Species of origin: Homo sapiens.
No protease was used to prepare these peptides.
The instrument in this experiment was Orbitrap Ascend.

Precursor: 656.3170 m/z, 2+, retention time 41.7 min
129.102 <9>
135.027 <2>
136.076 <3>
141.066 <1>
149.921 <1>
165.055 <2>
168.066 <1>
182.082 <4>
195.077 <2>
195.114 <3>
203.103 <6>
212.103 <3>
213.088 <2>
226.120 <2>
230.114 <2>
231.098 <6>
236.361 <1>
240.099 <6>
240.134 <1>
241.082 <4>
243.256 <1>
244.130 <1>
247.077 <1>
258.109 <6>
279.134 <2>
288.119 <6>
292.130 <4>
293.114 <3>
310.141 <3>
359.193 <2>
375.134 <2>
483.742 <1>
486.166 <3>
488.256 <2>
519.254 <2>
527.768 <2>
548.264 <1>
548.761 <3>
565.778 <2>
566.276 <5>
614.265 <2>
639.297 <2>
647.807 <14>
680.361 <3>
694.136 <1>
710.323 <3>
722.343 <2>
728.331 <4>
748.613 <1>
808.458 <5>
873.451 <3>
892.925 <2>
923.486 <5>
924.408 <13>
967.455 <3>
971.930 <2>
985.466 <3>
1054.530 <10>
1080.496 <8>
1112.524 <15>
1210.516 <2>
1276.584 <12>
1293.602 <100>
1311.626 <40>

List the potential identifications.
QEMDKLKEQY (confident)

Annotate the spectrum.
mz,ion
182.082,y1
310.141,y2
680.361,y5
808.458,y6
923.486,y7
1054.530,y8
527.768,y8 2+
258.109,b2
873.451,b7
565.778,b9 2+
292.130,y2-H2O
293.114,y2-NH3
519.254,y8-NH3 2+
240.099,b2-H2O
241.082,b2-NH3
486.166,b4-H2O
614.265,b5-H2O
728.331,b6-NH3
985.466,b8-NH3
230.114,a2
647.807,prec-NH3 2+
1311.626,prec
488.256,MDKL internal
136.076,imm. Y